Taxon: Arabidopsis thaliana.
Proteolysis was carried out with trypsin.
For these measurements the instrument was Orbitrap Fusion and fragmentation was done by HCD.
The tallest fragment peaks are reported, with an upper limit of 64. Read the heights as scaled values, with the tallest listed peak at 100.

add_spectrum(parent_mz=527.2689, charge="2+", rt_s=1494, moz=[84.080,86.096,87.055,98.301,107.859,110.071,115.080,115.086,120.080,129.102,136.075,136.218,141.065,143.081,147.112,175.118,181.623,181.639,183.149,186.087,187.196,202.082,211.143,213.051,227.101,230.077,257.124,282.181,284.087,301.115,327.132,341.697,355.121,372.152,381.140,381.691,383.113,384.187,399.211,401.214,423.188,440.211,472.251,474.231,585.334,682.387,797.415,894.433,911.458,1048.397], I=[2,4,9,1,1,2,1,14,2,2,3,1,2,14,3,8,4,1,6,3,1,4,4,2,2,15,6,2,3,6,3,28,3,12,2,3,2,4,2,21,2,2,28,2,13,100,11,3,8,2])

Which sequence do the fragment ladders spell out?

From precursor m/z 527.2689 and charge 2+, the neutral mass comes to 1052.523 Da.

Start at 19.018 (water plus a proton) and follow the y series from the C-terminus:
y1 175.118: +156.100 = R
y3 401.214: +226.096 = a gap consistent with E + P
y4 472.251: +71.037 = A
y5 585.334: +113.083 = L/I
y6 682.387: +97.053 = P
y7 797.415: +115.028 = D
y8 911.458: +114.043 = N
Remaining mass between the last y ion and MH+: 142.07 = a gap consistent with A + A

b series from the N-terminal end, starting value H+ (1.007):
b2 143.081: +142.074 = a gap consistent with A + A
b3 257.124: +114.043 = N
b4 372.152: +115.028 = D

These steps get as far as [gap 142.074]NDPLA[gap 226.096]R, leaving the gaps open. Mass does not tell L from I, so L stands for either.

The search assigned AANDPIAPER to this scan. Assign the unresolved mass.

142.074 Da is AA, whose residues add up to 142.074.
226.096 Da is PE, whose residues add up to 226.095.
The whole peptide comes to 1052.525 Da, against 1052.523 measured.

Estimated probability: 0.99
Ions assigned: 175.118 y1, 401.214 y3, 472.251 y4, 585.334 y5, 682.387 y6, 341.697 y6^2, 797.415 y7, 399.211 y7^2, 911.458 y8, 143.081 b2, 257.124 b3, 372.152 b4, 384.187 y3-NH3, 894.433 y8-NH3, 355.121 b4-NH3, 115.086 a2, 183.149 internal-PI-CO, 186.087 internal-AN, 202.082 internal-ND-CO, 211.143 internal-PI, 227.101 internal-PE, 230.077 internal-ND, 282.181 internal-PIA, 301.115 internal-AND, 327.132 internal-NDP, 440.211 internal-NDPI, 86.096 immonium L/I, 87.055 immonium N